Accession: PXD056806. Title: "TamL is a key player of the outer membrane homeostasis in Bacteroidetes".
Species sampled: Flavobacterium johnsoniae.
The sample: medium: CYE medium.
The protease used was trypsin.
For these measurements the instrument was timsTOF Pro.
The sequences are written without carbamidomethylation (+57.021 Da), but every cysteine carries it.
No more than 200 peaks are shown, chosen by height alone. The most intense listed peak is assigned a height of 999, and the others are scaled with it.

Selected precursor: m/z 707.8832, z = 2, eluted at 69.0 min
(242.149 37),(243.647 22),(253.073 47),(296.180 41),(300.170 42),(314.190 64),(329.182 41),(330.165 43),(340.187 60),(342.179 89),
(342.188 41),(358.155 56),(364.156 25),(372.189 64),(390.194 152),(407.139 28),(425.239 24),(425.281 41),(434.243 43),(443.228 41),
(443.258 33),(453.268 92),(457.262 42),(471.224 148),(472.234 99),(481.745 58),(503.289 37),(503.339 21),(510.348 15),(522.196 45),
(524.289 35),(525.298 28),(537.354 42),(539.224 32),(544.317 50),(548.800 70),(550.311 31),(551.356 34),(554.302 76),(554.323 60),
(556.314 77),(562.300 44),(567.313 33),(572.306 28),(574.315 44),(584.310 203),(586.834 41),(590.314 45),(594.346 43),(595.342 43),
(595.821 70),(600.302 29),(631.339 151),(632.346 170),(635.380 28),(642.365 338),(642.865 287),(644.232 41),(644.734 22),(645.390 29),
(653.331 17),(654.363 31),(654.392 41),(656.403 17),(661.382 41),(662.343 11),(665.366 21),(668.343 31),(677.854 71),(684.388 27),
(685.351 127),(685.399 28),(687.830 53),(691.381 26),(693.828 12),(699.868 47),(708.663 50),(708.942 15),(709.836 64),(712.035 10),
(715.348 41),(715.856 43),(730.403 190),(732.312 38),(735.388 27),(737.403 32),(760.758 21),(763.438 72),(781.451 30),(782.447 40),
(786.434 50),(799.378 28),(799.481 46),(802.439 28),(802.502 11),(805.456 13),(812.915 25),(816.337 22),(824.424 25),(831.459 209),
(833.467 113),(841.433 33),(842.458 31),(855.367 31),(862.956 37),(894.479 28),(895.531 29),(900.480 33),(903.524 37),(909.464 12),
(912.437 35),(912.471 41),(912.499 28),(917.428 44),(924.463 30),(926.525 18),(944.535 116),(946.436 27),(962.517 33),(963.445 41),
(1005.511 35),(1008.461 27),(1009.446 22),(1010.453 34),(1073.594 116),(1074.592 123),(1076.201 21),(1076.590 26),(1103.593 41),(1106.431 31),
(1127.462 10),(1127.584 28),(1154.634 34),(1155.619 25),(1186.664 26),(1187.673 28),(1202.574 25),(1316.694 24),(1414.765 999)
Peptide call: MPIEITVGAIENK
Match confidence: 0.99
Close rivals: nothing close
Modifications: none
Chemical formula: C62H107N15O20S
Calculated monoisotopic mass: 1413.7538 Da
Precursor mass error: -1.3 ppm
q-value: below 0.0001
Observed mass: 1413.752 Da
Order taken from the database: N12-K13
Ion assignments:
390.194	y_3
503.289	y_4
574.315	y_5
631.339	y_6
730.403	y_7
831.459	y_8
944.535	y_9
1073.594	y_10
1186.664	y_11
642.365	y_12²⁺
342.188	b_3
471.224	b_4
584.310	b_5
685.351	b_6
841.433	b_8
912.499	b_9
1154.634	b_11
372.189	y_3-H2O
556.314	y_5-H2O
926.525	y_9-H2O
894.479	b_9-H2O
314.190	a_3
443.228	a_4
1414.765	p
242.149	int. GAI
329.182	int. TVGA
340.187	int. PIE
453.268	int. PIEI
457.262	int. IEIT
642.865	y_12²⁺ 13C
1074.592	y_10 13C
1187.673	y_11 13C